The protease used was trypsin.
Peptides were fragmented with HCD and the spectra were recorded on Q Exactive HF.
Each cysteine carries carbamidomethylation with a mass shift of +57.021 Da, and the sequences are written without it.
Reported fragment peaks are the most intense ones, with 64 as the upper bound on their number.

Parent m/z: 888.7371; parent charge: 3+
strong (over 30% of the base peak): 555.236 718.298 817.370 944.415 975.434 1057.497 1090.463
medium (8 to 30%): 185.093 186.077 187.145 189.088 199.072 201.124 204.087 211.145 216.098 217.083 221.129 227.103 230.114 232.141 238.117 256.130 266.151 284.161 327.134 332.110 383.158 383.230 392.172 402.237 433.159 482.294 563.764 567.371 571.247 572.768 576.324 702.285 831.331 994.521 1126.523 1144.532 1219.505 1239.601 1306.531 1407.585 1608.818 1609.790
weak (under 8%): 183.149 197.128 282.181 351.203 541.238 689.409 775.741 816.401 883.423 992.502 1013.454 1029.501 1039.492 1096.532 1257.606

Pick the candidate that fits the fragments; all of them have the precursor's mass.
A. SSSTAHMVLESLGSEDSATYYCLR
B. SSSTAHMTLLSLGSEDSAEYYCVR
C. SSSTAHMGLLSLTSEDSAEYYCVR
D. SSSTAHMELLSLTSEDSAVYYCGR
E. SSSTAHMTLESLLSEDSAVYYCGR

Option D. b and y ions that find a matching peak: 2 for A, 4 for B, 2 for C, 18 for D and 11 for E.

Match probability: 99%
Peak assignments: {"y2": 232.141, "y3": 392.172, "y4": 555.236, "y5": 718.298, "y6": 817.370, "y8": 975.434, "y9": 1090.463, "y10": 1219.505, "y11": 1306.531, "y12": 1407.585, "b6": 571.247, "b7": 702.285, "b8": 831.331, "b9": 944.415, "b10": 1057.497, "b11": 1144.532, "b11^2+": 572.768, "b12": 1257.606, "b10-H2O": 1039.492, "b11-H2O": 1126.523, "b11-H2O^2+": 563.764, "b12-H2O": 1239.601, "a10": 1029.501, "internal-ST": 189.088, "internal-SE-H2O": 199.072, "internal-LS": 201.124, "internal-SE": 217.083, "internal-YY": 327.134, "internal-SED": 332.110, "internal-TSED": 433.159}